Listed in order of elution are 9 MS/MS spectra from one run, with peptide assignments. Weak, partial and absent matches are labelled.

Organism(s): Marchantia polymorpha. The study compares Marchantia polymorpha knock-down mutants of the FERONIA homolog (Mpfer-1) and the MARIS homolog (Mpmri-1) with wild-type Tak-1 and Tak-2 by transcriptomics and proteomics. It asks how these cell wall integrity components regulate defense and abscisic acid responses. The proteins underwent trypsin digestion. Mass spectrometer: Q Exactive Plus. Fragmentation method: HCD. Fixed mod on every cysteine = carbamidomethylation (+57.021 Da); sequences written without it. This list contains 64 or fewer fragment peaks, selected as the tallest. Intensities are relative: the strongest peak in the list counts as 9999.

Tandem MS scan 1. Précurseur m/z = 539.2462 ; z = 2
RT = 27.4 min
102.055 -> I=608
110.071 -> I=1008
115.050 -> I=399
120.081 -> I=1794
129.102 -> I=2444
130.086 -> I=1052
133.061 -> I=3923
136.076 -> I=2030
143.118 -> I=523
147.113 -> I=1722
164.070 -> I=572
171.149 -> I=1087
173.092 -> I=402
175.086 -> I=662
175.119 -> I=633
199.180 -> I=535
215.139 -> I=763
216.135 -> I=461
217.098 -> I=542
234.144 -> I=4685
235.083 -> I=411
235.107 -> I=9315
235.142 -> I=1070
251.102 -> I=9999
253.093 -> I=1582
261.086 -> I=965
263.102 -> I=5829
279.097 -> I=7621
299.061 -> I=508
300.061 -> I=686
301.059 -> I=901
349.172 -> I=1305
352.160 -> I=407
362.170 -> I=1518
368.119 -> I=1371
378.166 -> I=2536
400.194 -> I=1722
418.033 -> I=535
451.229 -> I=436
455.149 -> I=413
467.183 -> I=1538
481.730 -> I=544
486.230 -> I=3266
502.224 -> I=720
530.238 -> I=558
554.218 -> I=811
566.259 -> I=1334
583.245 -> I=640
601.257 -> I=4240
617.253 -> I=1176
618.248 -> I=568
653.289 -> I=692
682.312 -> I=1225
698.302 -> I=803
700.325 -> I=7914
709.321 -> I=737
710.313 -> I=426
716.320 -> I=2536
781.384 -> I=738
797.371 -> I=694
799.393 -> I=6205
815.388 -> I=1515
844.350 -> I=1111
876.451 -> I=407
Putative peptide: unidentified

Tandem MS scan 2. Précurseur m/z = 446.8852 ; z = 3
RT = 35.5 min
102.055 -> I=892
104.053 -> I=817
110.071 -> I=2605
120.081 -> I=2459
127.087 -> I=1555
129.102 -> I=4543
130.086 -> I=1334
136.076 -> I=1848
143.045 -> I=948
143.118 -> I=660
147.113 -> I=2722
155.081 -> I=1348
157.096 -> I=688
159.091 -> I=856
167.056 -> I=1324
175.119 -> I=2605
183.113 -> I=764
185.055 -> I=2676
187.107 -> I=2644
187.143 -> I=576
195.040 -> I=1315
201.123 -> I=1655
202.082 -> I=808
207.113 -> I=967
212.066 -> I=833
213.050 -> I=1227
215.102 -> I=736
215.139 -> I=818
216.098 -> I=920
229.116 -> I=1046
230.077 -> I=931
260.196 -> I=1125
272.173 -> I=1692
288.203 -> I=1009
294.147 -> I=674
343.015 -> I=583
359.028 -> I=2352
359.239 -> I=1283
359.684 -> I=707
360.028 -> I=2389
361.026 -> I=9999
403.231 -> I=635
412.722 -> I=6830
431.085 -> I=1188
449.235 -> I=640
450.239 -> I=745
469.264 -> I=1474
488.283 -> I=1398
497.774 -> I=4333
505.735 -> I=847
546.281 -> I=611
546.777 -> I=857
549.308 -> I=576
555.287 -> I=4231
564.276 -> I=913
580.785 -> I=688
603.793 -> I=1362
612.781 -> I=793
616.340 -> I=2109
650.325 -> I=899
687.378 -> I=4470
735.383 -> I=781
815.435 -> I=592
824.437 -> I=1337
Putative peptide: IDVMNKDEVM[Oxidation]K at M+1 60%
Explained peaks:
102.055 -> I=892 "immonium E"
104.053 -> I=817 "immonium M"
110.071 -> I=2605 "unknown"
120.081 -> I=2459 "unknown"
127.087 -> I=1555 "unknown"
129.102 -> I=4543 "y1-H2O"
130.086 -> I=1334 "y1-NH3"
136.076 -> I=1848 "unknown"
143.045 -> I=948 "unknown"
143.118 -> I=660 "unknown"
147.113 -> I=2722 "y1"
155.081 -> I=1348 "unknown"
157.096 -> I=688 "unknown"
159.091 -> I=856 "unknown"
167.056 -> I=1324 "unknown"
175.119 -> I=2605 "unknown"
183.113 -> I=764 "unknown"
185.055 -> I=2676 "unknown"
187.107 -> I=2644 "unknown"
187.143 -> I=576 "unknown"
195.040 -> I=1315 "unknown"
201.123 -> I=1655 "a2"
202.082 -> I=808 "unknown"
207.113 -> I=967 "unknown"
212.066 -> I=833 "unknown"
213.050 -> I=1227 "unknown"
215.102 -> I=736 "unknown"
215.139 -> I=818 "unknown"
216.098 -> I=920 "unknown"
229.116 -> I=1046 "b2"
230.077 -> I=931 "unknown"
260.196 -> I=1125 "unknown"
272.173 -> I=1692 "unknown"
288.203 -> I=1009 "unknown"
294.147 -> I=674 "y2"
343.015 -> I=583 "unknown"
359.028 -> I=2352 "unknown"
359.239 -> I=1283 "unknown"
359.684 -> I=707 "unknown"
360.028 -> I=2389 "unknown"
361.026 -> I=9999 "unknown"
403.231 -> I=635 "unknown"
412.722 -> I=6830 "unknown"
431.085 -> I=1188 "unknown"
449.235 -> I=640 "unknown"
450.239 -> I=745 "unknown"
469.264 -> I=1474 "unknown"
488.283 -> I=1398 "unknown"
497.774 -> I=4333 "unknown"
505.735 -> I=847 "y8++"
546.281 -> I=611 "unknown"
546.777 -> I=857 "unknown"
549.308 -> I=576 "unknown"
555.287 -> I=4231 "unknown"
564.276 -> I=913 "unknown"
580.785 -> I=688 "y10-CH4SO++"
603.793 -> I=1362 "unknown"
612.781 -> I=793 "y10++"
616.340 -> I=2109 "unknown"
650.325 -> I=899 "unknown"
687.378 -> I=4470 "unknown"
735.383 -> I=781 "unknown"
815.435 -> I=592 "unknown"
824.437 -> I=1337 "unknown"

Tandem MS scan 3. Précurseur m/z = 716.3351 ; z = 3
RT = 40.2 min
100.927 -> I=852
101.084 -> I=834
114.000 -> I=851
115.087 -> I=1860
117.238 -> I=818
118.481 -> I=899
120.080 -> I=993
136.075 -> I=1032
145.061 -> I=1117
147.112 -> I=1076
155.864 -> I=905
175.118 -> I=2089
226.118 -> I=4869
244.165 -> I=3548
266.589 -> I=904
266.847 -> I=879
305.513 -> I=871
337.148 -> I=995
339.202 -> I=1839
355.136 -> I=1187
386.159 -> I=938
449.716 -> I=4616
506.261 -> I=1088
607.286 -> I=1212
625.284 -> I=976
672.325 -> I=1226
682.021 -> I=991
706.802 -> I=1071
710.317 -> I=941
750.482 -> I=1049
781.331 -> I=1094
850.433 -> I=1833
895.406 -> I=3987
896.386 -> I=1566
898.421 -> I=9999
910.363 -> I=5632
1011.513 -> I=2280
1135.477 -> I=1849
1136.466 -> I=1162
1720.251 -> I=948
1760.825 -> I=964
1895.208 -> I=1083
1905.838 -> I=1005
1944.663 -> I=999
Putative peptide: GAHGENGSAEPQLPEAENGGPK at M+1 90%
Modifications: none
Molecular formula: C88H136N28O35
Theoretical neutral mass: 2144.9723 Da
Intensity explained: 54%
Bond coverage: 7 of 21
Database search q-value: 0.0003
Species: Marchantia polymorpha
Explained peaks:
100.927 -> I=852 "unknown"
101.084 -> I=834 "unknown"
114.000 -> I=851 "unknown"
115.087 -> I=1860 "unknown"
117.238 -> I=818 "unknown"
118.481 -> I=899 "unknown"
120.080 -> I=993 "unknown"
136.075 -> I=1032 "unknown"
145.061 -> I=1117 "int(GS)"
147.112 -> I=1076 "y1"
155.864 -> I=905 "unknown"
175.118 -> I=2089 "unknown"
226.118 -> I=4869 "int(PQ)"
244.165 -> I=3548 "y2"
266.589 -> I=904 "unknown"
266.847 -> I=879 "unknown"
305.513 -> I=871 "unknown"
337.148 -> I=995 "unknown"
339.202 -> I=1839 "int(PQL)"
355.136 -> I=1187 "unknown"
386.159 -> I=938 "unknown"
449.716 -> I=4616 "y9++"
506.261 -> I=1088 "y10++"
607.286 -> I=1212 "unknown"
625.284 -> I=976 "unknown"
672.325 -> I=1226 "y7"
682.021 -> I=991 "unknown"
706.802 -> I=1071 "unknown"
710.317 -> I=941 "prec-NH3+++"
750.482 -> I=1049 "unknown"
781.331 -> I=1094 "b9"
850.433 -> I=1833 "unknown"
895.406 -> I=3987 "unknown"
896.386 -> I=1566 "unknown"
898.421 -> I=9999 "y9"
910.363 -> I=5632 "b10"
1011.513 -> I=2280 "y10"
1135.477 -> I=1849 "b12"
1136.466 -> I=1162 "unknown"
1720.251 -> I=948 "unknown"
1760.825 -> I=964 "unknown"
1895.208 -> I=1083 "unknown"
1905.838 -> I=1005 "unknown"
1944.663 -> I=999 "unknown"

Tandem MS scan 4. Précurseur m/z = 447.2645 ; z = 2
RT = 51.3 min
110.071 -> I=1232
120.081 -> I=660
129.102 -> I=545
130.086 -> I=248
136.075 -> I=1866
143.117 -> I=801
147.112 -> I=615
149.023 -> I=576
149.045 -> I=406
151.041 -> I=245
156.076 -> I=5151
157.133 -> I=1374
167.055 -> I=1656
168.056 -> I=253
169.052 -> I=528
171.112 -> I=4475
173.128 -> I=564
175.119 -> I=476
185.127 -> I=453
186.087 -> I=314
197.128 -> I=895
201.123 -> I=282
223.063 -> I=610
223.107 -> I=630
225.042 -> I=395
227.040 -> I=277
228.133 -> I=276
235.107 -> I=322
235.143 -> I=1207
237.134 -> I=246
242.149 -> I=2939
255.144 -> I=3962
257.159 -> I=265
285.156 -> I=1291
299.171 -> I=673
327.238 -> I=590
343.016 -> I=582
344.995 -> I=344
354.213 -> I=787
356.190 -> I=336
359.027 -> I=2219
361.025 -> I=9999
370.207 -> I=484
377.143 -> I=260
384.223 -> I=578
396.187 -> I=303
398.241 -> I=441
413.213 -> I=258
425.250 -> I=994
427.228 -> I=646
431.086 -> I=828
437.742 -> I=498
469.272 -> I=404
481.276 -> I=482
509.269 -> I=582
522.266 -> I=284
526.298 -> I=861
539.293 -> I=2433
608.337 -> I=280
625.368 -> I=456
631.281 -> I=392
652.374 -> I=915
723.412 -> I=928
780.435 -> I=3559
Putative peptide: IGAINAVVH 99%
Modifications: none
Molecular formula: C40H68N12O11
Theoretical neutral mass: 892.5131 Da
Precursor error: +1.6 ppm
Intensity explained: 52%
Bond coverage: 8 of 8
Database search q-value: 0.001
Explained peaks:
110.071 -> I=1232 "immonium H"
120.081 -> I=660 "unknown"
129.102 -> I=545 "unknown"
130.086 -> I=248 "unknown"
136.075 -> I=1866 "unknown"
143.117 -> I=801 "a2"
147.112 -> I=615 "unknown"
149.023 -> I=576 "unknown"
149.045 -> I=406 "unknown"
151.041 -> I=245 "unknown"
156.076 -> I=5151 "y1"
157.133 -> I=1374 "int(AI-CO)"
167.055 -> I=1656 "unknown"
168.056 -> I=253 "unknown"
169.052 -> I=528 "unknown"
171.112 -> I=4475 "b2"
173.128 -> I=564 "unknown"
175.119 -> I=476 "unknown"
185.127 -> I=453 "int(AI)"
186.087 -> I=314 "int(NA)"
197.128 -> I=895 "unknown"
201.123 -> I=282 "unknown"
223.063 -> I=610 "unknown"
223.107 -> I=630 "unknown"
225.042 -> I=395 "unknown"
227.040 -> I=277 "unknown"
228.133 -> I=276 "int(IN)"
235.107 -> I=322 "unknown"
235.143 -> I=1207 "unknown"
237.134 -> I=246 "y2-H2O"
242.149 -> I=2939 "b3"
255.144 -> I=3962 "y2"
257.159 -> I=265 "unknown"
285.156 -> I=1291 "int(NAV)"
299.171 -> I=673 "int(AIN)"
327.238 -> I=590 "unknown"
343.016 -> I=582 "unknown"
344.995 -> I=344 "unknown"
354.213 -> I=787 "y3"
356.190 -> I=336 "int(GAIN)"
359.027 -> I=2219 "unknown"
361.025 -> I=9999 "unknown"
370.207 -> I=484 "int(AINA)"
377.143 -> I=260 "unknown"
384.223 -> I=578 "int(NAVV)"
396.187 -> I=303 "unknown"
398.241 -> I=441 "int(INAV)"
413.213 -> I=258 "unknown"
425.250 -> I=994 "y4"
427.228 -> I=646 "unknown"
431.086 -> I=828 "unknown"
437.742 -> I=498 "unknown"
469.272 -> I=404 "b5"
481.276 -> I=482 "unknown"
509.269 -> I=582 "unknown"
522.266 -> I=284 "y5-NH3"
526.298 -> I=861 "unknown"
539.293 -> I=2433 "y5"
608.337 -> I=280 "unknown"
625.368 -> I=456 "unknown"
631.281 -> I=392 "unknown"
652.374 -> I=915 "y6"
723.412 -> I=928 "y7"
780.435 -> I=3559 "y8"

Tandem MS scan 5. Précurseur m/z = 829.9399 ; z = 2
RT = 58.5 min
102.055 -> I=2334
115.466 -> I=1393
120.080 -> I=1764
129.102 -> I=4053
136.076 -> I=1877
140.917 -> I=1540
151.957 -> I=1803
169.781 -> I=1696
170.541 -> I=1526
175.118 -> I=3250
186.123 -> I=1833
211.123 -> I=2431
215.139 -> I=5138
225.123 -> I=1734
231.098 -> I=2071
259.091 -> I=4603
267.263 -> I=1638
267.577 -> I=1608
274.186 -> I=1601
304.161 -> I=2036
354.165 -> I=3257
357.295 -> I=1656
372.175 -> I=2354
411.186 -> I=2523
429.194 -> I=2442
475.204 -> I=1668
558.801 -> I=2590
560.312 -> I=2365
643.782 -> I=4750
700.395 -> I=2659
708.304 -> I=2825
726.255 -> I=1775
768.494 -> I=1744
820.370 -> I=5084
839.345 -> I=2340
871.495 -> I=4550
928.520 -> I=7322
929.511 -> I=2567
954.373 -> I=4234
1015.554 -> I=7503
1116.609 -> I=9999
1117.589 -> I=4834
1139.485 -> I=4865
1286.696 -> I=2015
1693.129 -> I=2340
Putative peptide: EELGITSGPTIDAAKR at M+1 99%
Modifications: none
Molecular formula: C70H120N20O26
Theoretical neutral mass: 1656.8683 Da
Intensity explained: 42%
Bond coverage: 9 of 15
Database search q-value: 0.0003
Explained peaks:
102.055 -> I=2334 "a1"
115.466 -> I=1393 "unknown"
120.080 -> I=1764 "unknown"
129.102 -> I=4053 "unknown"
136.076 -> I=1877 "unknown"
140.917 -> I=1540 "unknown"
151.957 -> I=1803 "unknown"
169.781 -> I=1696 "unknown"
170.541 -> I=1526 "unknown"
175.118 -> I=3250 "y1"
186.123 -> I=1833 "unknown"
211.123 -> I=2431 "unknown"
215.139 -> I=5138 "int(IT)"
225.123 -> I=1734 "unknown"
231.098 -> I=2071 "a2"
259.091 -> I=4603 "b2"
267.263 -> I=1638 "unknown"
267.577 -> I=1608 "unknown"
274.186 -> I=1601 "unknown"
304.161 -> I=2036 "unknown"
354.165 -> I=3257 "b3-H2O"
357.295 -> I=1656 "unknown"
372.175 -> I=2354 "b3"
411.186 -> I=2523 "b4-H2O"
429.194 -> I=2442 "b4"
475.204 -> I=1668 "unknown"
558.801 -> I=2590 "y11++"
560.312 -> I=2365 "y5"
643.782 -> I=4750 "unknown"
700.395 -> I=2659 "y14++"
708.304 -> I=2825 "unknown"
726.255 -> I=1775 "unknown"
768.494 -> I=1744 "unknown"
820.370 -> I=5084 "unknown"
839.345 -> I=2340 "unknown"
871.495 -> I=4550 "y8"
928.520 -> I=7322 "y9"
929.511 -> I=2567 "unknown"
954.373 -> I=4234 "unknown"
1015.554 -> I=7503 "y10"
1116.609 -> I=9999 "unknown"
1117.589 -> I=4834 "unknown"
1139.485 -> I=4865 "unknown"
1286.696 -> I=2015 "y13"
1693.129 -> I=2340 "unknown"

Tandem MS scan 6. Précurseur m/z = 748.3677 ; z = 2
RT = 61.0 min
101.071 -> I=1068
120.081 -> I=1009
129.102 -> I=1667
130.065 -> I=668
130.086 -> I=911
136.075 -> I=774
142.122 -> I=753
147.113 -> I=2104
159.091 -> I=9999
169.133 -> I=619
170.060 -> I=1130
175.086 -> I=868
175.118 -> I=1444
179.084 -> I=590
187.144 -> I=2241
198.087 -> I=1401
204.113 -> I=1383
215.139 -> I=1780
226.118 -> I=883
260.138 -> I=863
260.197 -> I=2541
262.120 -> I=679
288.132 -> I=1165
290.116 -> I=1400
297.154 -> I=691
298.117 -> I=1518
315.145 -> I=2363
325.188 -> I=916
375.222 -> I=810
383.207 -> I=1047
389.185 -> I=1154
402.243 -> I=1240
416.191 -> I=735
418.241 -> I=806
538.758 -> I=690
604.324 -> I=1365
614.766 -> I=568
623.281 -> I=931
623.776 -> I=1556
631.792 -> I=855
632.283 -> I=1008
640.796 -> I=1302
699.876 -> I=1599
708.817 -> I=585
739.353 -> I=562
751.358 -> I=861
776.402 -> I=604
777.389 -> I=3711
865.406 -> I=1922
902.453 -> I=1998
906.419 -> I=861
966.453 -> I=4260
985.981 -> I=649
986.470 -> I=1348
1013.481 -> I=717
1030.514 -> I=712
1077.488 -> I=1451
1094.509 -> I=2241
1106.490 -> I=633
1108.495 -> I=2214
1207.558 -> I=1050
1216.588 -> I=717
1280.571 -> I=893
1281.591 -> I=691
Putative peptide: LTWQTNM[Oxidation]GTADLK at M+1 99%
Modifications: oxidation on M7
Molecular formula: C64H103N17O22S
Theoretical neutral mass: 1493.7184 Da
Intensity explained: 57%
Bond coverage: 9 of 12
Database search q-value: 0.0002
Species: Marchantia polymorpha
Explained peaks:
101.071 -> I=1068 "immonium Q"
120.081 -> I=1009 "unknown"
129.102 -> I=1667 "y1-H2O"
130.065 -> I=668 "unknown"
130.086 -> I=911 "y1-NH3"
136.075 -> I=774 "unknown"
142.122 -> I=753 "unknown"
147.113 -> I=2104 "y1"
159.091 -> I=9999 "immonium W"
169.133 -> I=619 "unknown"
170.060 -> I=1130 "unknown"
175.086 -> I=868 "unknown"
175.118 -> I=1444 "unknown"
179.084 -> I=590 "unknown"
187.144 -> I=2241 "a2"
198.087 -> I=1401 "unknown"
204.113 -> I=1383 "unknown"
215.139 -> I=1780 "b2"
226.118 -> I=883 "unknown"
260.138 -> I=863 "int(TW-CO)"
260.197 -> I=2541 "y2"
262.120 -> I=679 "unknown"
288.132 -> I=1165 "int(TW)"
290.116 -> I=1400 "unknown"
297.154 -> I=691 "unknown"
298.117 -> I=1518 "unknown"
315.145 -> I=2363 "int(WQ)"
325.188 -> I=916 "unknown"
375.222 -> I=810 "y3"
383.207 -> I=1047 "b3-H2O"
389.185 -> I=1154 "unknown"
402.243 -> I=1240 "unknown"
416.191 -> I=735 "int(TWQ)"
418.241 -> I=806 "unknown"
538.758 -> I=690 "y10-H2O++"
604.324 -> I=1365 "y6"
614.766 -> I=568 "unknown"
623.281 -> I=931 "unknown"
623.776 -> I=1556 "unknown"
631.792 -> I=855 "y11-H2O++"
632.283 -> I=1008 "y11-NH3++"
640.796 -> I=1302 "y11++"
699.876 -> I=1599 "unknown"
708.817 -> I=585 "unknown"
739.353 -> I=562 "prec-NH3++"
751.358 -> I=861 "y7"
776.402 -> I=604 "unknown"
777.389 -> I=3711 "unknown"
865.406 -> I=1922 "y8"
902.453 -> I=1998 "y9-CH4SO"
906.419 -> I=861 "unknown"
966.453 -> I=4260 "y9"
985.981 -> I=649 "unknown"
986.470 -> I=1348 "unknown"
1013.481 -> I=717 "unknown"
1030.514 -> I=712 "y10-CH4SO"
1077.488 -> I=1451 "y10-NH3"
1094.509 -> I=2241 "y10"
1106.490 -> I=633 "unknown"
1108.495 -> I=2214 "unknown"
1207.558 -> I=1050 "unknown"
1216.588 -> I=717 "y11-CH4SO"
1280.571 -> I=893 "y11"
1281.591 -> I=691 "unknown"

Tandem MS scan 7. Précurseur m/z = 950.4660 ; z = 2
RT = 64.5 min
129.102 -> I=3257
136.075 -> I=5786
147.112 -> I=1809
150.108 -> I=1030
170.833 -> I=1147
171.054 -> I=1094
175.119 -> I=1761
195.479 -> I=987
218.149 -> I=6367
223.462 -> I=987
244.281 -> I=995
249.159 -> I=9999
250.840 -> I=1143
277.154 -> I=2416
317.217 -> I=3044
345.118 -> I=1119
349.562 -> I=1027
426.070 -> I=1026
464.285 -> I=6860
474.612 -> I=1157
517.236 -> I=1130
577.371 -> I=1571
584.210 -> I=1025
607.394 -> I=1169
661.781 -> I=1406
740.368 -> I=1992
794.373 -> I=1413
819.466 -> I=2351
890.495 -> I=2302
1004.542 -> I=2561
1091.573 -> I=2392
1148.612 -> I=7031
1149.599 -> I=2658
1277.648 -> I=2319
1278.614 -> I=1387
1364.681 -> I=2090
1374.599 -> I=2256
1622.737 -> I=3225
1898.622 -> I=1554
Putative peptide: YIGGGSSEGSNANQIFVAK at M+1 99%
Modifications: none
Molecular formula: C82H127N23O29
Theoretical neutral mass: 1897.9170 Da
Intensity explained: 67%
Bond coverage: 13 of 18
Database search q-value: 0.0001
Species: Marchantia polymorpha
Explained peaks:
129.102 -> I=3257 "y1-H2O"
136.075 -> I=5786 "immonium Y"
147.112 -> I=1809 "y1"
150.108 -> I=1030 "unknown"
170.833 -> I=1147 "unknown"
171.054 -> I=1094 "unknown"
175.119 -> I=1761 "unknown"
195.479 -> I=987 "unknown"
218.149 -> I=6367 "y2"
223.462 -> I=987 "unknown"
244.281 -> I=995 "unknown"
249.159 -> I=9999 "a2"
250.840 -> I=1143 "unknown"
277.154 -> I=2416 "b2"
317.217 -> I=3044 "y3"
345.118 -> I=1119 "unknown"
349.562 -> I=1027 "unknown"
426.070 -> I=1026 "unknown"
464.285 -> I=6860 "y4"
474.612 -> I=1157 "unknown"
517.236 -> I=1130 "b6-H2O"
577.371 -> I=1571 "y5"
584.210 -> I=1025 "unknown"
607.394 -> I=1169 "unknown"
661.781 -> I=1406 "unknown"
740.368 -> I=1992 "unknown"
794.373 -> I=1413 "unknown"
819.466 -> I=2351 "y7"
890.495 -> I=2302 "y8"
1004.542 -> I=2561 "y9"
1091.573 -> I=2392 "y10"
1148.612 -> I=7031 "y11"
1149.599 -> I=2658 "unknown"
1277.648 -> I=2319 "y12"
1278.614 -> I=1387 "unknown"
1364.681 -> I=2090 "y13"
1374.599 -> I=2256 "unknown"
1622.737 -> I=3225 "unknown"
1898.622 -> I=1554 "unknown"

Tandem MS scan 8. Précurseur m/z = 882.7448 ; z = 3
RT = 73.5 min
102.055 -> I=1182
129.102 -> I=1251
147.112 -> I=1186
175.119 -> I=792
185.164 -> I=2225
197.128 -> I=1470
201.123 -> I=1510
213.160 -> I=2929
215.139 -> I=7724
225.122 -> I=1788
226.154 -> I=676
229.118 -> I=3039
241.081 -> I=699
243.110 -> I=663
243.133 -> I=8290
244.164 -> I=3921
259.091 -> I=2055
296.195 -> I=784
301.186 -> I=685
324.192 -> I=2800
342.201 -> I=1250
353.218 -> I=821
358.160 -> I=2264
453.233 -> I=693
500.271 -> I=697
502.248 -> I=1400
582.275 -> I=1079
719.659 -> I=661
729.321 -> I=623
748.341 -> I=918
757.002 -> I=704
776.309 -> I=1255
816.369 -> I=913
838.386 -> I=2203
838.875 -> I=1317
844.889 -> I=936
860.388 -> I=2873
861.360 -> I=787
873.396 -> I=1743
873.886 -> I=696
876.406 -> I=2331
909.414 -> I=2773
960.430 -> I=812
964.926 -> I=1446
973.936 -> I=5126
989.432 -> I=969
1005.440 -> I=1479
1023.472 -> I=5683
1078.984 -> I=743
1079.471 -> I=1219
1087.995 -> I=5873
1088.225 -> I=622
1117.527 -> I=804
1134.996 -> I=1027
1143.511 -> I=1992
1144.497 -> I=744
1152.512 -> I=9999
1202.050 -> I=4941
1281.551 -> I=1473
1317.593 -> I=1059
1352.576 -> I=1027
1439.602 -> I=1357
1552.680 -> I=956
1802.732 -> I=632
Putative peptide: ELVEEVEEEEIEAKKDEDEEPK at M+1 99%
Modifications: none
Molecular formula: C111H177N25O49
Theoretical neutral mass: 2644.2127 Da
Intensity explained: 74%
Bond coverage: 12 of 21
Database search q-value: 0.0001
Explained peaks:
102.055 -> I=1182 "a1"
129.102 -> I=1251 "y1-H2O"
147.112 -> I=1186 "y1"
175.119 -> I=792 "unknown"
185.164 -> I=2225 "int(LV-CO)"
197.128 -> I=1470 "unknown"
201.123 -> I=1510 "int(VE-CO)"
213.160 -> I=2929 "int(LV)"
215.139 -> I=7724 "a2"
225.122 -> I=1788 "b2-H2O"
226.154 -> I=676 "y2-H2O"
229.118 -> I=3039 "int(VE)"
241.081 -> I=699 "int(EE-H2O)"
243.110 -> I=663 "unknown"
243.133 -> I=8290 "b2"
244.164 -> I=3921 "y2"
259.091 -> I=2055 "int(EE)"
296.195 -> I=784 "unknown"
301.186 -> I=685 "unknown"
324.192 -> I=2800 "b3-H2O"
342.201 -> I=1250 "b3"
353.218 -> I=821 "unknown"
358.160 -> I=2264 "int(VEE)"
453.233 -> I=693 "b4-H2O"
500.271 -> I=697 "unknown"
502.248 -> I=1400 "y4"
582.275 -> I=1079 "b5-H2O"
719.659 -> I=661 "unknown"
729.321 -> I=623 "unknown"
748.341 -> I=918 "unknown"
757.002 -> I=704 "unknown"
776.309 -> I=1255 "unknown"
816.369 -> I=913 "unknown"
838.386 -> I=2203 "unknown"
838.875 -> I=1317 "unknown"
844.889 -> I=936 "y14++"
860.388 -> I=2873 "unknown"
861.360 -> I=787 "unknown"
873.396 -> I=1743 "unknown"
873.886 -> I=696 "unknown"
876.406 -> I=2331 "prec-H2O+++"
909.414 -> I=2773 "y15++"
960.430 -> I=812 "unknown"
964.926 -> I=1446 "y16-H2O++"
973.936 -> I=5126 "y16++"
989.432 -> I=969 "y8"
1005.440 -> I=1479 "unknown"
1023.472 -> I=5683 "y17++"
1078.984 -> I=743 "y18-H2O++"
1079.471 -> I=1219 "y18-NH3++"
1087.995 -> I=5873 "y18++"
1088.225 -> I=622 "unknown"
1117.527 -> I=804 "y9"
1134.996 -> I=1027 "unknown"
1143.511 -> I=1992 "y19-H2O++"
1144.497 -> I=744 "unknown"
1152.512 -> I=9999 "y19++"
1202.050 -> I=4941 "y20++"
1281.551 -> I=1473 "unknown"
1317.593 -> I=1059 "unknown"
1352.576 -> I=1027 "unknown"
1439.602 -> I=1357 "unknown"
1552.680 -> I=956 "unknown"
1802.732 -> I=632 "unknown"

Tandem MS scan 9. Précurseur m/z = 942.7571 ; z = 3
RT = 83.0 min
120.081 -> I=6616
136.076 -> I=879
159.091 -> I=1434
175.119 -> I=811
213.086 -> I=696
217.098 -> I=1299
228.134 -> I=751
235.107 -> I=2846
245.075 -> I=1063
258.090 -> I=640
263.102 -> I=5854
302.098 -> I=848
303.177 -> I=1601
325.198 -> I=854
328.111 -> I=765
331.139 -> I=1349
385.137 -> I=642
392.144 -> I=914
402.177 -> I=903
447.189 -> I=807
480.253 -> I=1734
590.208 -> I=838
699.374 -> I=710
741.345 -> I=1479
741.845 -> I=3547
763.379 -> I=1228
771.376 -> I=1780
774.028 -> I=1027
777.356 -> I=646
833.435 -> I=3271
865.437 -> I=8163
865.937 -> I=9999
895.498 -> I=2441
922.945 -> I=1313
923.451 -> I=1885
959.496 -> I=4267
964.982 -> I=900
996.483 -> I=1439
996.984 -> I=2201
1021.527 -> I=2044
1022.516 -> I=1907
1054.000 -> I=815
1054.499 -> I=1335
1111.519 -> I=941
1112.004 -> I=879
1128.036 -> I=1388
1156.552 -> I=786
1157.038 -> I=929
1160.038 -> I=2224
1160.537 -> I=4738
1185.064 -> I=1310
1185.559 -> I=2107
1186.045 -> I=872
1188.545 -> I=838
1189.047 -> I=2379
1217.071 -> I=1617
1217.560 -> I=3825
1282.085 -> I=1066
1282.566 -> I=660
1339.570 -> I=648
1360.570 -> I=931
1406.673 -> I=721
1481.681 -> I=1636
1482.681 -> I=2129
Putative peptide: FDEGGPDDFDPARPYADPVAM[Oxidation]LEQR at M+2 99%
Modifications: oxidation on M21
Molecular formula: C123H178N32O43S
Theoretical neutral mass: 2823.2446 Da
Intensity explained: 70%
Bond coverage: 13 of 24
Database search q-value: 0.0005
Explained peaks:
120.081 -> I=6616 "immonium F"
136.076 -> I=879 "immonium Y"
159.091 -> I=1434 "unknown"
175.119 -> I=811 "y1"
213.086 -> I=696 "unknown"
217.098 -> I=1299 "unknown"
228.134 -> I=751 "unknown"
235.107 -> I=2846 "a2"
245.075 -> I=1063 "unknown"
258.090 -> I=640 "unknown"
263.102 -> I=5854 "b2"
302.098 -> I=848 "int(DEG)"
303.177 -> I=1601 "y2"
325.198 -> I=854 "int(PAR)"
328.111 -> I=765 "int(PDD)"
331.139 -> I=1349 "unknown"
385.137 -> I=642 "int(GPDD)"
392.144 -> I=914 "b3"
402.177 -> I=903 "unknown"
447.189 -> I=807 "int(PYAD)"
480.253 -> I=1734 "y8++"
590.208 -> I=838 "int(PDDFD)"
699.374 -> I=710 "y6-CH4SO"
741.345 -> I=1479 "unknown"
741.845 -> I=3547 "unknown"
763.379 -> I=1228 "y6"
771.376 -> I=1780 "unknown"
774.028 -> I=1027 "unknown"
777.356 -> I=646 "unknown"
833.435 -> I=3271 "y15-CH4SO++"
865.437 -> I=8163 "y15++"
865.937 -> I=9999 "y15++ M+1"
895.498 -> I=2441 "y8-CH4SO"
922.945 -> I=1313 "y16++"
923.451 -> I=1885 "y16++ M+1"
959.496 -> I=4267 "y8"
964.982 -> I=900 "unknown"
996.483 -> I=1439 "y17++"
996.984 -> I=2201 "y17++ M+1"
1021.527 -> I=2044 "unknown"
1022.516 -> I=1907 "unknown"
1054.000 -> I=815 "y18++"
1054.499 -> I=1335 "y18++ M+1"
1111.519 -> I=941 "y19++"
1112.004 -> I=879 "unknown"
1128.036 -> I=1388 "y20-CH4SO++"
1156.552 -> I=786 "y21-CH4SO++"
1157.038 -> I=929 "unknown"
1160.038 -> I=2224 "y20++"
1160.537 -> I=4738 "y20++ M+1"
1185.064 -> I=1310 "y22-CH4SO++"
1185.559 -> I=2107 "y22-CH4SO++ M+1"
1186.045 -> I=872 "unknown"
1188.545 -> I=838 "y21++"
1189.047 -> I=2379 "y21++ M+1"
1217.071 -> I=1617 "y22++"
1217.560 -> I=3825 "unknown"
1282.085 -> I=1066 "unknown"
1282.566 -> I=660 "unknown"
1339.570 -> I=648 "unknown"
1360.570 -> I=931 "unknown"
1406.673 -> I=721 "unknown"
1481.681 -> I=1636 "unknown"
1482.681 -> I=2129 "unknown"